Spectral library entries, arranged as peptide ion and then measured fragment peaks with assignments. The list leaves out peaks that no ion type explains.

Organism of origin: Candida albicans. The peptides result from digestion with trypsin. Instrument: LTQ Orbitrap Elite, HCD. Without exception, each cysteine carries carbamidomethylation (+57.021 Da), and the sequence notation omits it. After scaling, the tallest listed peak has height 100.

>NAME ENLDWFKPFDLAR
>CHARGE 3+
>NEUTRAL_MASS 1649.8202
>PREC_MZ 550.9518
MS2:
• ion at 102.056, 20.2 "a1"
• ion at 120.082, 54.3 "immonium F"
• ion at 158.093, 4.9 "y1-NH3"
• ion at 159.093, 51.9 "immonium W"
• ion at 175.120, 26.5 "y1"
• ion at 216.099, 4.9 "a2"
• ion at 226.083, 17.4 "b2-H2O"
• ion at 244.094, 11.0 "b2"
• ion at 246.158, 9.0 "y2"
• ion at 300.156, 4.7 "internal DLA"
• ion at 311.173, 7.8 "y5^2"
• ion at 339.168, 5.4 "b3-H2O"
• ion at 359.242, 22.6 "y3"
• ion at 359.700, 12.3 "y6^2"
• ion at 360.161, 10.3 "internal PFD"
• ion at 423.749, 10.6 "y7^2"
• ion at 474.272, 12.4 "y4"
• ion at 621.341, 17.9 "y5"
• ion at 647.833, 5.3 "y10^2"
• ion at 648.338, 5.7 "y10^2 isotope"
• ion at 701.367, 6.1 "y6-NH3"
• ion at 718.393, 100.0 "y6"
• ion at 846.486, 16.0 "y7"
• ion at 993.559, 10.8 "y8"
Posterior probability: 0.99

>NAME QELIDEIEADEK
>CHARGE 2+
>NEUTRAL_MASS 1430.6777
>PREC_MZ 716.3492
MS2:
• ion at 101.072, 29.5 "a1"
• ion at 102.056, 17.6 "immonium E"
• ion at 129.103, 43.7 "y1-H2O"
• ion at 130.087, 20.6 "y1-NH3"
• ion at 147.114, 35.8 "y1"
• ion at 187.072, 4.9 "internal AD"
• ion at 199.182, 21.5 "internal LI-CO"
• ion at 201.123, 8.4 "internal ID-CO"
• ion at 215.140, 11.4 "internal EL-CO"
• ion at 217.083, 6.0 "internal DE-CO"
• ion at 227.176, 5.0 "internal LI"
• ion at 229.119, 13.1 "internal ID"
• ion at 230.115, 43.9 "a2"
• ion at 240.099, 53.7 "b2-H2O"
• ion at 241.083, 21.0 "b2-NH3"
• ion at 243.135, 12.8 "internal EL"
• ion at 245.078, 22.2 "internal DE"
• ion at 258.110, 67.9 "b2"
• ion at 258.146, 39.7 "y2-H2O"
• ion at 276.157, 50.7 "y2"
• ion at 298.104, 5.9 "internal EAD-H2O"
• ion at 316.115, 8.5 "internal EAD"
• ion at 342.205, 10.1 "internal LID"
• ion at 353.184, 33.7 "b3-H2O"
• ion at 354.166, 35.9 "b3-NH3"
• ion at 358.163, 24.2 "internal IDE"
• ion at 371.195, 34.8 "b3"
• ion at 391.185, 33.0 "y3"
• ion at 429.202, 5.0 "internal IEAD"
• ion at 445.159, 6.1 "internal EADE"
• ion at 462.222, 48.9 "y4"
• ion at 466.269, 11.3 "b4-H2O"
• ion at 467.257, 10.7 "b4-NH3"
• ion at 471.247, 11.4 "internal ELID"
• ion at 487.206, 11.5 "internal DEIE"
• ion at 573.251, 8.7 "y5-H2O"
• ion at 581.296, 19.4 "b5-H2O"
• ion at 591.266, 43.1 "y5"
• ion at 704.351, 27.3 "y6"
• ion at 707.344, 40.3 "parent-H2O^2"
• ion at 710.339, 14.5 "b6-H2O"
• ion at 815.378, 8.6 "y7-H2O"
• ion at 823.427, 6.3 "b7-H2O"
• ion at 833.394, 30.5 "y7"
• ion at 930.402, 7.4 "y8-H2O"
• ion at 948.421, 100.0 "y8"
• ion at 952.472, 11.7 "b8-H2O"
• ion at 1061.506, 39.4 "y9"
• ion at 1138.540, 12.1 "b10-H2O"
• ion at 1174.593, 31.1 "y10"
Posterior probability: 0.99

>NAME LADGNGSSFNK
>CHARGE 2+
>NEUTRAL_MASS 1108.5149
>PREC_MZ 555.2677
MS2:
• ion at 101.108, 6.8 "immonium K"
• ion at 120.082, 17.9 "immonium F"
• ion at 129.103, 100.0 "y1-H2O"
• ion at 130.087, 26.8 "y1-NH3"
• ion at 147.114, 37.7 "y1"
• ion at 157.135, 52.8 "a2"
• ion at 185.130, 31.1 "b2"
• ion at 229.096, 5.5 "internal GNG"
• ion at 244.130, 7.5 "y2-NH3"
• ion at 261.157, 14.0 "y2"
• ion at 300.159, 6.6 "b3"
• ion at 357.178, 6.8 "b4"
• ion at 408.225, 12.1 "y3"
• ion at 495.259, 8.1 "y4"
• ion at 639.316, 15.0 "y6"
• ion at 810.379, 16.6 "y8"
• ion at 908.388, 6.9 "y9-NH3"
• ion at 925.407, 30.6 "y9"
• ion at 996.448, 19.9 "y10"
Posterior probability: 0.99

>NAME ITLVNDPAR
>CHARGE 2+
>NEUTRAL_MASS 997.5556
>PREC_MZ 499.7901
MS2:
• ion at 158.092, 11.1 "y1-NH3"
• ion at 175.120, 70.0 "y1"
• ion at 187.145, 67.8 "a2"
• ion at 197.130, 41.3 "b2-H2O"
• ion at 215.140, 42.1 "b2"
• ion at 310.214, 17.5 "b3-H2O"
• ion at 326.183, 13.1 "y3-NH3"
• ion at 343.210, 100.0 "y3"
• ion at 572.285, 33.6 "y5"
• ion at 671.350, 37.9 "y6"
• ion at 784.435, 38.5 "y7"
• ion at 885.484, 24.6 "y8"
Posterior probability: 0.99

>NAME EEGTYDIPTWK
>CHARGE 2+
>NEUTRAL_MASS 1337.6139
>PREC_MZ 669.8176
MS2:
• ion at 102.056, 27.1 "a1"
• ion at 129.103, 36.7 "y1-H2O"
• ion at 130.087, 15.9 "y1-NH3"
• ion at 136.077, 58.4 "immonium Y"
• ion at 147.114, 29.3 "y1"
• ion at 159.093, 22.2 "immonium W"
• ion at 231.098, 34.0 "a2"
• ion at 241.083, 30.4 "b2-H2O"
• ion at 259.092, 11.3 "b2"
• ion at 298.104, 7.1 "b3-H2O"
• ion at 316.165, 4.9 "y2-NH3"
• ion at 333.194, 31.3 "y2"
• ion at 380.145, 4.9 "internal TYD"
• ion at 399.154, 20.3 "b4-H2O"
• ion at 434.242, 10.3 "y3"
• ion at 437.169, 7.2 "internal GTYD"
• ion at 513.284, 12.8 "y4-H2O"
• ion at 531.296, 100.0 "y4"
• ion at 644.380, 20.3 "y5"
• ion at 759.408, 21.8 "y6"
• ion at 922.473, 18.2 "y7"
• ion at 1080.544, 10.7 "y9"
Posterior probability: 0.99

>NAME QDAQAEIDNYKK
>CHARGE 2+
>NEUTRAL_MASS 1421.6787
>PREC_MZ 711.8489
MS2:
• ion at 101.072, 42.6 "a1"
• ion at 102.056, 8.7 "immonium E"
• ion at 129.103, 100.0 "y1-H2O"
• ion at 130.087, 24.2 "y1-NH3"
• ion at 136.076, 82.9 "immonium Y"
• ion at 147.114, 58.9 "y1"
• ion at 183.078, 5.4 "internal AE-H2O"
• ion at 200.104, 31.7 "internal AQ"
• ion at 201.087, 5.8 "internal AE"
• ion at 216.099, 13.5 "a2"
• ion at 226.083, 23.3 "b2-H2O"
• ion at 227.068, 25.2 "b2-NH3"
• ion at 230.078, 7.9 "internal DN"
• ion at 244.094, 51.4 "b2"
• ion at 275.209, 25.7 "y2"
• ion at 278.116, 7.4 "internal NY"
• ion at 292.167, 13.8 "internal YK"
• ion at 297.121, 23.2 "b3-H2O"
• ion at 298.104, 35.8 "b3-NH3"
• ion at 315.132, 63.2 "b3"
• ion at 343.164, 6.9 "internal IDN"
• ion at 425.178, 15.0 "b4-H2O"
• ion at 426.164, 38.1 "b4-NH3"
• ion at 438.273, 12.3 "y3"
• ion at 443.191, 9.2 "b4"
• ion at 497.202, 21.9 "b5-NH3"
• ion at 546.278, 12.3 "y9-NH3^2"
• ion at 552.317, 25.5 "y4"
• ion at 625.257, 9.8 "b6-H2O"
• ion at 626.242, 7.4 "b6-NH3"
• ion at 667.344, 31.5 "y5"
• ion at 702.845, 49.9 "parent-H2O^2"
• ion at 703.343, 57.6 "parent-NH3^2"
• ion at 780.429, 34.3 "y6"
• ion at 853.370, 7.1 "b8-H2O"
• ion at 891.461, 5.8 "y7-H2O"
• ion at 909.474, 40.0 "y7"
• ion at 963.476, 5.8 "y8-NH3"
• ion at 967.419, 8.7 "b9-H2O"
• ion at 980.510, 62.4 "y8"
• ion at 1090.552, 4.9 "y9-H2O"
• ion at 1091.543, 13.8 "y9-NH3"
• ion at 1108.564, 10.6 "y9"
• ion at 1179.609, 20.8 "y10"
• ion at 1294.641, 7.2 "y11"
Posterior probability: 0.99